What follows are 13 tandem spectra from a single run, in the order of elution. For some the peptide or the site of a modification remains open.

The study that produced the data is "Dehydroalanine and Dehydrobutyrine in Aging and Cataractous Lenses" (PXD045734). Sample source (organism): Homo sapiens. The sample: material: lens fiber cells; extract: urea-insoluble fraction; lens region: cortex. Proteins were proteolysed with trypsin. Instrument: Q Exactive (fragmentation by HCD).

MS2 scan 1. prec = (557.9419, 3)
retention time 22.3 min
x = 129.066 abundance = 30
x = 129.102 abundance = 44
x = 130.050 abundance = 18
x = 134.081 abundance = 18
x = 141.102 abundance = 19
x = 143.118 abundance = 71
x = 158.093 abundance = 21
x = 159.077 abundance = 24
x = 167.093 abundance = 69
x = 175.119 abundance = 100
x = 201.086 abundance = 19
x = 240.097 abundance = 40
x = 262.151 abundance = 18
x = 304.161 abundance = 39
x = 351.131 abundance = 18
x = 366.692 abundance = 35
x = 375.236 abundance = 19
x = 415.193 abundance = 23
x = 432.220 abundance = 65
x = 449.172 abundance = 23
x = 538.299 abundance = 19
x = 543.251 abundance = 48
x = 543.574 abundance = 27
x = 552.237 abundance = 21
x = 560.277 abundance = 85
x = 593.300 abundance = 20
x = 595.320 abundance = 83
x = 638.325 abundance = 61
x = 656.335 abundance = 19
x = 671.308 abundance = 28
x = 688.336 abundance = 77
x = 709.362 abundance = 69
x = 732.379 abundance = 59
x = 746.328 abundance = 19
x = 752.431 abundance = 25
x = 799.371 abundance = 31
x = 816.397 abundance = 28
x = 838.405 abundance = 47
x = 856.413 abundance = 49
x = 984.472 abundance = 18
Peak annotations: 175.119 is y1, 304.161 is y2, 432.220 is y3, 560.277 is y4, 688.336 is y5, 816.397 is y6, 656.335 is b5, 856.413 is b7, 984.472 is b8, 158.093 is y1-NH3, 415.193 is y3-NH3, 543.251 is y4-NH3, 671.308 is y5-NH3, 799.371 is y6-NH3, 638.325 is b5-H2O, 709.362 is b6-H2O, 838.405 is b7-H2O, 159.077 is a1, 201.086 is internal AE
Assignment: [Carbamidomethyl]-EIRAEAEQQQQER
ID confidence: very low
Other candidates: EIRAE[Carbamidomethyl]AEQQQQER (very low); E[Carbamidomethyl]IRAEAEQQQQER (very low)

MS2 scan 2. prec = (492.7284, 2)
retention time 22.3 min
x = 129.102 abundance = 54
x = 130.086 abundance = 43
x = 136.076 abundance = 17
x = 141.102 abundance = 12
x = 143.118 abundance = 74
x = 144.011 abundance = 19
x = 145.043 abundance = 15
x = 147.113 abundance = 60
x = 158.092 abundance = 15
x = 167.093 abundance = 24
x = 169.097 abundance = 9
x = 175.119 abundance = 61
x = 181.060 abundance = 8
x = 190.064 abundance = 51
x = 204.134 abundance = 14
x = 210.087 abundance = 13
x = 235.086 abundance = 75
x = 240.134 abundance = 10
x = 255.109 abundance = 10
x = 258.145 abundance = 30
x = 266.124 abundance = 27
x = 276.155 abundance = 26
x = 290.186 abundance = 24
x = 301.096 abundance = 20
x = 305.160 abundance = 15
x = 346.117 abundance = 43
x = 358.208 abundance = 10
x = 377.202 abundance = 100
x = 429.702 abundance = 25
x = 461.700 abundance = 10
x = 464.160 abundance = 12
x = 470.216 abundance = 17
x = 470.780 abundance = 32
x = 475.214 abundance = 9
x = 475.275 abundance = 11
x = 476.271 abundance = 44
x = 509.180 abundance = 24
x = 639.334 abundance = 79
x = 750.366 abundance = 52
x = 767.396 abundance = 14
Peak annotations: 147.113 is y1, 276.155 is y2, 377.202 is y3, 476.271 is y4, 639.334 is y5, 767.396 is y6, 346.117 is b2, 509.180 is b3, 129.102 is y1-H2O, 130.086 is y1-NH3, 258.145 is y2-H2O, 750.366 is y6-NH3, 190.064 is a1, 136.076 is imm(Y)
Assignment: [Carbamidomethyl]-C[Carbamidomethyl]QYVTEK
ID confidence: high
Other candidates: n/a

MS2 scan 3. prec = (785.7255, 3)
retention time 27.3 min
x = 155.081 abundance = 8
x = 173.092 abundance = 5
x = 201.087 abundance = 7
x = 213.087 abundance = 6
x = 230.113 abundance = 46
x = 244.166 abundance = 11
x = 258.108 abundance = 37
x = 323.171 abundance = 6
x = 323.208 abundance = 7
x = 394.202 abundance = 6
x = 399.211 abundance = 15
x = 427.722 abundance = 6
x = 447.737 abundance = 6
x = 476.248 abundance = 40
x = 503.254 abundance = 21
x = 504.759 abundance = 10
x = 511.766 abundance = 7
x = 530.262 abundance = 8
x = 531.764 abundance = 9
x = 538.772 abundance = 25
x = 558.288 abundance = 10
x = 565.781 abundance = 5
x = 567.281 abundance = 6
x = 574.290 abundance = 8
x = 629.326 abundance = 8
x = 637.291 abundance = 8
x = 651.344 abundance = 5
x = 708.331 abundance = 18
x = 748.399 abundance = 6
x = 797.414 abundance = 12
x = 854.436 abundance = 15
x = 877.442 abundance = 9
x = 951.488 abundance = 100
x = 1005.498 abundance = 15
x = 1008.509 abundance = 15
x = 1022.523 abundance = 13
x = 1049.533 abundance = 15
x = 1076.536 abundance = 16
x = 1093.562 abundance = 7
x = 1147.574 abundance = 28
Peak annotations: 244.166 is y2, 558.288 is y6, 629.326 is y7, 797.414 is y9, 399.211 is y9 2+, 854.436 is y10, 427.722 is y10 2+, 951.488 is y11, 476.248 is y11 2+, 1022.523 is y12, 511.766 is y12 2+, 1093.562 is y13, 1049.533 is y22 2+, 258.108 is b2, 651.344 is b6, 748.399 is b7, 877.442 is b8, 1005.498 is b9, 503.254 is b9 2+, 1076.536 is y13-NH3, 538.772 is y13-NH3 2+, 230.113 is a2, 155.081 is internal PG, 173.092 is internal EA-CO, 201.087 is internal EA, 323.171 is internal APGP, 323.208 is internal PPK
Assignment: [Carbamidomethyl]-AEPPKAPEQEQAAPGPAAGGEAPK
ID confidence: moderate
Other candidates: AE[Carbamidomethyl]PPKAPEQEQAAPGPAAGGEAPK (very low)

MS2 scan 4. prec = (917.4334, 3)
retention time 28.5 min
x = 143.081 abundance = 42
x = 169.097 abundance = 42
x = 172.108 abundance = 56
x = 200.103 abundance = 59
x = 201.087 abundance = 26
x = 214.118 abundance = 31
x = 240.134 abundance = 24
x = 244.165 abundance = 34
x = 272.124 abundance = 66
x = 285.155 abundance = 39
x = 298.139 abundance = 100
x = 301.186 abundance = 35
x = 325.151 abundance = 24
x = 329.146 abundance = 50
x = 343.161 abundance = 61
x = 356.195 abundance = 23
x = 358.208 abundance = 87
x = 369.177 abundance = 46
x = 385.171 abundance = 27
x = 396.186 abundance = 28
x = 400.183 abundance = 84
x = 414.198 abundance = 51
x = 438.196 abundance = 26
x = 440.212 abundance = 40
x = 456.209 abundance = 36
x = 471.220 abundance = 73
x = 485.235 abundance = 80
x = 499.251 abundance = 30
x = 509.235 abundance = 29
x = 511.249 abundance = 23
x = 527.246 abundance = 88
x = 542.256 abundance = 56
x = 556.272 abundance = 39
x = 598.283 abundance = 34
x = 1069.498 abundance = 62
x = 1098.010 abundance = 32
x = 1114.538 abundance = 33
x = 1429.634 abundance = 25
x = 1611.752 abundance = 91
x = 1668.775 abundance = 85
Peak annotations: no ion series assigned
Assignment: none found

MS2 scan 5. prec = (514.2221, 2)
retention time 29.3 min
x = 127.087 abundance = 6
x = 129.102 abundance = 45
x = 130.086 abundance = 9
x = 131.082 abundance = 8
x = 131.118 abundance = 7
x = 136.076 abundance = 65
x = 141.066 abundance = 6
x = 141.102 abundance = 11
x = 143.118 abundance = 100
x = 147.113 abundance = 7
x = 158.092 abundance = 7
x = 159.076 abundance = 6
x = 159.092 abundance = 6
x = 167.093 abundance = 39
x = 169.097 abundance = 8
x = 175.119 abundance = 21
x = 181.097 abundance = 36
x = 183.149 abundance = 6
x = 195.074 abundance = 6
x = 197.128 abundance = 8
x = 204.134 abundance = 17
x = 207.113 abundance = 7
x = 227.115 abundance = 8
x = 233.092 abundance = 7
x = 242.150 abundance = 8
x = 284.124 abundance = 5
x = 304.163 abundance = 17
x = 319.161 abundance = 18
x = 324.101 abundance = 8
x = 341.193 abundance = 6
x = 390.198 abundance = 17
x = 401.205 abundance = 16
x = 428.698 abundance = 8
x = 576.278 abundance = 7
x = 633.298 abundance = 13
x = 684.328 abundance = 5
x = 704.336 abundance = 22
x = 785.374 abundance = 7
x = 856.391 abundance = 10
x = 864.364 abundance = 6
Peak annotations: 147.113 is y1, 319.161 is y2, 390.198 is y3, 576.278 is y4, 633.298 is y5, 704.336 is y6, 864.364 is y7, 324.101 is b2, 129.102 is y1-H2O, 130.086 is y1-NH3, 136.076 is imm(Y), 159.092 is imm(W)
Assignment: YC[Carbamidomethyl]AGWAD[Carbamidomethyl]K
ID confidence: moderate
Other candidates: n/a

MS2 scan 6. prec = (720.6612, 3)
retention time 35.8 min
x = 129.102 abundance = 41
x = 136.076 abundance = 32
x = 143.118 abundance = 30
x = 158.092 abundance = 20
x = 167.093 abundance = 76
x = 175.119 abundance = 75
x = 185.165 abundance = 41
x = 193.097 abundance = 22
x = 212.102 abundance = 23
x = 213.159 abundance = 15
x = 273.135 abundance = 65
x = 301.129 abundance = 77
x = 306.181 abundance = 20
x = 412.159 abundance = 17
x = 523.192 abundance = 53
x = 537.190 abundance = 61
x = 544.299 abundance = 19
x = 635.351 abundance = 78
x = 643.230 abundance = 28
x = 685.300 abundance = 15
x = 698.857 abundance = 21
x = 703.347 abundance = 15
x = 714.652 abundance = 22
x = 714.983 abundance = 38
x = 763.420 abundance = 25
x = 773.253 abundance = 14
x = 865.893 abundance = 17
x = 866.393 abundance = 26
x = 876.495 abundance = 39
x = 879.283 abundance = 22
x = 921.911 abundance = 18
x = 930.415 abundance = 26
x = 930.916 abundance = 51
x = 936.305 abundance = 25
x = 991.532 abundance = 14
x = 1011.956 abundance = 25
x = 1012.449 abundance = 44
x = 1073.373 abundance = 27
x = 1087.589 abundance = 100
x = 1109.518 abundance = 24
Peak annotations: 175.119 is y1, 635.351 is y5, 876.495 is y7, 1087.589 is y9, 544.299 is y9 2+, 698.857 is y11 2+, 865.893 is y14 2+, 930.415 is y15 2+, 1011.956 is y16 2+, 301.129 is b2, 1073.373 is b8, 537.190 is b8 2+, 158.092 is y1-NH3, 921.911 is y15-NH3 2+, 412.159 is b3-H2O, 273.135 is a2, 714.652 is parent-H2O 3+, 714.983 is parent-NH3 3+, 212.102 is internal PN, 136.076 is imm(Y), 866.393 is y14 2+ isotope, 930.916 is y15 2+ isotope, 1012.449 is y16 2+ isotope
Assignment: HYEC[Carbamidomethyl]SSDH[Carbamidomethyl]PNLQPYLSR
ID confidence: low
Other candidates: HYEC[Carbamidomethyl]SSD[Carbamidomethyl]HPNLQPYLSR (very low)

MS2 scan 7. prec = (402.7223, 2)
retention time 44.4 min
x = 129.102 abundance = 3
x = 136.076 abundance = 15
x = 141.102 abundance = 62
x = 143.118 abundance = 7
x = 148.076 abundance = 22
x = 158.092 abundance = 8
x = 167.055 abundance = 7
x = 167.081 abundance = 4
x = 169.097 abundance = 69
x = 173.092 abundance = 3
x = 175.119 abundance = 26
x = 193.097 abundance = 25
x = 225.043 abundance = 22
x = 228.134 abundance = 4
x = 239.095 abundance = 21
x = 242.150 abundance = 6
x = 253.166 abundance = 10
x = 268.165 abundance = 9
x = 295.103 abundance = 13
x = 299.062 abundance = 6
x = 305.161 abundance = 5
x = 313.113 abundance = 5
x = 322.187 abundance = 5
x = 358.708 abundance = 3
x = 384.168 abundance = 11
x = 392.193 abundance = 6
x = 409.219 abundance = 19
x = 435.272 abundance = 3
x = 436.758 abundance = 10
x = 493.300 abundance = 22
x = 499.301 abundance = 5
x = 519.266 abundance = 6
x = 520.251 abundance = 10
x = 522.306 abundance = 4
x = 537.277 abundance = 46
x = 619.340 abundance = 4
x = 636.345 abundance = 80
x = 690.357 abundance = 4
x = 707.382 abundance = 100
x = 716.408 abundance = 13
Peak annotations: 175.119 is y1, 322.187 is y2, 409.219 is y3, 537.277 is y4, 636.345 is y5, 707.382 is y6, 169.097 is b2, 268.165 is b3, 158.092 is y1-NH3, 305.161 is y2-NH3, 392.193 is y3-NH3, 519.266 is y4-H2O, 520.251 is y4-NH3, 690.357 is y6-NH3, 141.102 is a2, 228.134 is internal VQ
Assignment: PAVQSFR
ID confidence: very high
Other candidates: n/a

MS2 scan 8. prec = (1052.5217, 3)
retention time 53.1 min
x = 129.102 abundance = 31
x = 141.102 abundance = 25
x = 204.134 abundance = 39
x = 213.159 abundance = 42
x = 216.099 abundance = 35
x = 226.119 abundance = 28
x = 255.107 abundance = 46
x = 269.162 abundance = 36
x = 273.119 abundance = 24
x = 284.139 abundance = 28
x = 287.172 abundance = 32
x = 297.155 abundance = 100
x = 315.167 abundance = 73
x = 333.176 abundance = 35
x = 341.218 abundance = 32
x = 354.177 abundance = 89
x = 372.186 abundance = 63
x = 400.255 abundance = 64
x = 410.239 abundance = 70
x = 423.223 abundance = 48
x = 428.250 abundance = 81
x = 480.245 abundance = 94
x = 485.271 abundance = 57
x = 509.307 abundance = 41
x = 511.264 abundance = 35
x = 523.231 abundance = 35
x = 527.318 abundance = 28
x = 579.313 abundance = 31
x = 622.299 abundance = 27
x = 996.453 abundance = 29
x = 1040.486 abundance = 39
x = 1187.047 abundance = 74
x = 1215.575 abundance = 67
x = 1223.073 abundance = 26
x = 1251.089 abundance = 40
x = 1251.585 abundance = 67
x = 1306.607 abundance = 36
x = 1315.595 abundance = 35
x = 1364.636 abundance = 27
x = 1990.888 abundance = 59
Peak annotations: 333.176 is y2, 480.245 is y3, 579.313 is y4, 1990.888 is y16, 1187.047 is y19 2+, 1251.089 is y21 2+, 1364.636 is y23 2+, 216.099 is b3, 315.167 is b4, 428.250 is b5, 527.318 is b6, 1215.575 is b23 2+, 129.102 is y1-H2O, 1306.607 is y22-NH3 2+, 297.155 is b4-H2O, 410.239 is b5-H2O, 509.307 is b6-H2O, 287.172 is a4, 400.255 is a5, 213.159 is internal VL, 226.119 is internal AGP, 284.139 is internal PW, 341.218 is internal LVQ, 354.177 is internal QAGP, 1251.585 is y21 2+ isotope
Assignment: AGSVLVQAGPWVGYEQANC[Carbamidomethyl]KGEQFVFE[Carbamidomethyl]K
ID confidence: very low
Other candidates: n/a

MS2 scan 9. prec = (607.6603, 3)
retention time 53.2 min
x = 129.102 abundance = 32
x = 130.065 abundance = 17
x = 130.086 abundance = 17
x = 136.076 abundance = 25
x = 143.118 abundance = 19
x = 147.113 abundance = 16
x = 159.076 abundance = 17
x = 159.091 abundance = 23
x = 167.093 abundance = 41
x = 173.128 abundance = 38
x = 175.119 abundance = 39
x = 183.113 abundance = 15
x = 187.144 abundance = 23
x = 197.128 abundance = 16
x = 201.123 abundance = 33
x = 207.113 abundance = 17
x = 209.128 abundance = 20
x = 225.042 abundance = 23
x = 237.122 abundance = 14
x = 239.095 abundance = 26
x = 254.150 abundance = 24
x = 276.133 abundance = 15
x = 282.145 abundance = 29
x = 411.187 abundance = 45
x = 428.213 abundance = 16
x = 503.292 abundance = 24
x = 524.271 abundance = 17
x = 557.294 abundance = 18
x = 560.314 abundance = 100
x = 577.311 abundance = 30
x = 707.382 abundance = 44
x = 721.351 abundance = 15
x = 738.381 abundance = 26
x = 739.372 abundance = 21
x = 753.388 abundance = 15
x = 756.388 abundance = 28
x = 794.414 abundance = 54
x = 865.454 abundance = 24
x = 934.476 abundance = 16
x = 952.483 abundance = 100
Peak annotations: 175.119 is y1, 503.292 is y5, 560.314 is y6, 707.382 is y7, 794.414 is y8, 865.454 is y9, 952.483 is y10, 428.213 is b3, 756.388 is b6, 934.476 is y10-H2O, 411.187 is b3-NH3, 524.271 is b4-NH3, 738.381 is b6-H2O, 159.076 is internal SA, 173.128 is internal IS-CO, 183.113 is internal IS-H2O, 201.123 is internal IS
Assignment: QIE[Carbamidomethyl]INTISASFGGLASR
ID confidence: very low
Other candidates: [Carbamidomethyl]-QIEINTISASFGGLASR (very low)

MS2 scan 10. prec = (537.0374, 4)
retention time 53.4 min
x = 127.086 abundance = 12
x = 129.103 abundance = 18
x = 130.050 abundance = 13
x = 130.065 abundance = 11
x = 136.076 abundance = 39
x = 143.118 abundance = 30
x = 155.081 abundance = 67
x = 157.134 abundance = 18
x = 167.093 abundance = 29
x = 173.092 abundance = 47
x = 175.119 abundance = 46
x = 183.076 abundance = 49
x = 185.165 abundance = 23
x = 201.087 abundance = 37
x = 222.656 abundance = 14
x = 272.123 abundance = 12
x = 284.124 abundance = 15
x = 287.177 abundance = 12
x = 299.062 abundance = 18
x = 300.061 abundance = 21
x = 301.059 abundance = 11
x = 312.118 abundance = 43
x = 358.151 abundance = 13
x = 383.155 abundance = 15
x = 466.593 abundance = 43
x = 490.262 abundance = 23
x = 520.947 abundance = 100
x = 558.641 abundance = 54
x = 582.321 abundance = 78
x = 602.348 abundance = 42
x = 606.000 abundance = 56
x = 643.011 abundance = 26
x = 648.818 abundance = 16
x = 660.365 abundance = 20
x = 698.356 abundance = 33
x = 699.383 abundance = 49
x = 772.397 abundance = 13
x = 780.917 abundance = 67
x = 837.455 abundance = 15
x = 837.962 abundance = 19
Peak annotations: 175.119 is y1, 222.656 is y3 2+, 287.177 is y4 2+, 602.348 is y9 2+, 699.383 is y10 2+, 466.593 is y10 3+, 780.917 is y11 2+, 520.947 is y11 3+, 837.455 is y12 2+, 558.641 is y12 3+, 582.321 is y13 3+, 606.000 is y14 3+, 201.087 is b2, 772.397 is y11-NH3 2+, 183.076 is b2-H2O, 312.118 is b3-H2O, 383.155 is b4-H2O, 173.092 is a2, 272.123 is internal AEA, 358.151 is internal YH[Carbamidomethyl], 136.076 is imm(Y), 837.962 is y12 2+ isotope
Assignment: EAEAAIYH[Carbamidomethyl]LQLFEELRR
ID confidence: high
Other candidates: n/a

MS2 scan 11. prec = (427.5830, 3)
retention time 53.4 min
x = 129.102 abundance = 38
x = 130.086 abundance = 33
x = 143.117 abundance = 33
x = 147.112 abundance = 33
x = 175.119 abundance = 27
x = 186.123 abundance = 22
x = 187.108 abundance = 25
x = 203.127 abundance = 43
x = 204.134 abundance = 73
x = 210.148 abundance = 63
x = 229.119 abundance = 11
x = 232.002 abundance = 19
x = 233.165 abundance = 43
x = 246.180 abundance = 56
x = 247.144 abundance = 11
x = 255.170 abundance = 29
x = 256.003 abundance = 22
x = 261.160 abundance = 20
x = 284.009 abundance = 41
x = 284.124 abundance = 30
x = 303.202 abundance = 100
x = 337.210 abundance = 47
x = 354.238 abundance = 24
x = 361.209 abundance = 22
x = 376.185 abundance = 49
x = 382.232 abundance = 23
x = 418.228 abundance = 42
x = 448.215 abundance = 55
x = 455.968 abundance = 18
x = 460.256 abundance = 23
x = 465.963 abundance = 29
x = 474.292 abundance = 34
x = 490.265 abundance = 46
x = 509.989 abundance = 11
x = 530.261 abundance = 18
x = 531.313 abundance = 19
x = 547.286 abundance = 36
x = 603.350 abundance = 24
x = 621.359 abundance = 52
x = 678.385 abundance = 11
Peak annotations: 147.112 is y1, 246.180 is y2, 361.209 is y3, 474.292 is y4, 621.359 is y5, 448.215 is b3, 547.286 is b4, 129.102 is y1-H2O, 130.086 is y1-NH3, 603.350 is y5-H2O, 284.124 is b2-NH3, 530.261 is b4-NH3, 376.185 is internal FLD
Assignment: [Carbamidomethyl]-DKFVIFLDVK
ID confidence: moderate
Other candidates: n/a

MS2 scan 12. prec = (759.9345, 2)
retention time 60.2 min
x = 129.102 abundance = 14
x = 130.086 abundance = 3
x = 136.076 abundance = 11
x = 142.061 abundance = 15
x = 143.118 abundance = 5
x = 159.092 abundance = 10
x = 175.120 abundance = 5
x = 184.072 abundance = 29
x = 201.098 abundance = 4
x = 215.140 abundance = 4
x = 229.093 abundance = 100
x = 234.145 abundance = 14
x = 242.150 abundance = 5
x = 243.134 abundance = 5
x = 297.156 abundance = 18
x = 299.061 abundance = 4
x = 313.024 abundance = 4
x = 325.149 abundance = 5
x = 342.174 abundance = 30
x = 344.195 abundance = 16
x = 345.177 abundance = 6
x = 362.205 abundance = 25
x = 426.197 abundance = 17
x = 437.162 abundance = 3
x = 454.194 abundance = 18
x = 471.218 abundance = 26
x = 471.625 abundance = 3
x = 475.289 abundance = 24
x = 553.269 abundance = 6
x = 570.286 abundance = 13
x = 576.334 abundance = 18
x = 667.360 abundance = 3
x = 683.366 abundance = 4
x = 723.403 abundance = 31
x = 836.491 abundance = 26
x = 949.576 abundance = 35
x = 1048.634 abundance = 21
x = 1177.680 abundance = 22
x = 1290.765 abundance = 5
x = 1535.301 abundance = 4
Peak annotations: 234.145 is y2, 362.205 is y3, 475.289 is y4, 576.334 is y5, 723.403 is y6, 836.491 is y7, 949.576 is y8, 1048.634 is y9, 1177.680 is y10, 1290.765 is y11, 229.093 is b2, 342.174 is b3, 471.218 is b4, 570.286 is b5, 683.366 is b6, 129.102 is y1-H2O, 130.086 is y1-NH3, 344.195 is y3-H2O, 345.177 is y3-NH3, 325.149 is b3-NH3, 454.194 is b4-NH3, 553.269 is b5-NH3, 201.098 is a2, 215.140 is internal TI, 242.150 is internal IQ, 243.134 is internal LE
Assignment: [Carbamidomethyl]-GNLEVLLFTIQSK
ID confidence: moderate
Other candidates: n/a

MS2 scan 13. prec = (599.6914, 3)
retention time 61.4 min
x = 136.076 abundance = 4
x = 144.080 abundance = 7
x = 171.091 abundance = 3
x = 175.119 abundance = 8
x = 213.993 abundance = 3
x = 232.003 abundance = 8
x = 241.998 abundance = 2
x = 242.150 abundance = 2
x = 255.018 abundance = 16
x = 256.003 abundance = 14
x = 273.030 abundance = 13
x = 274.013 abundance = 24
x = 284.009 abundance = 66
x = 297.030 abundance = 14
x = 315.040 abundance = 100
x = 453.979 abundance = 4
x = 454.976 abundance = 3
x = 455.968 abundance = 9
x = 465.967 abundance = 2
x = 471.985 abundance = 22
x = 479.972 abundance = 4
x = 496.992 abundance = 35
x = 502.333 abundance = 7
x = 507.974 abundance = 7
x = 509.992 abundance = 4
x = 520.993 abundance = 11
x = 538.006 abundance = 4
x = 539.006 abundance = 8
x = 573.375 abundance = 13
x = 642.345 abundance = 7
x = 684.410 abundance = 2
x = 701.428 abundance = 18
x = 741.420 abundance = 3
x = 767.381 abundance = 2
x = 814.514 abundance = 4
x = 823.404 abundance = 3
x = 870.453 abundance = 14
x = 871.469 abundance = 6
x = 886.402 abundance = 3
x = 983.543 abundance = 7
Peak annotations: 175.119 is y1, 502.333 is y4, 573.375 is y5, 701.428 is y6, 814.514 is y7, 642.345 is b5, 741.420 is b6, 870.453 is b7, 983.543 is b8, 684.410 is y6-NH3
Assignment: [Carbamidomethyl]-KEVEVVEIIQATIIR
ID confidence: very low
Other candidates: KE[Carbamidomethyl]VEVVEIIQATIIR (very low); KEVE[Carbamidomethyl]VVEIIQATIIR (very low); K[Carbamidomethyl]EVEVVEIIQATIIR (very low)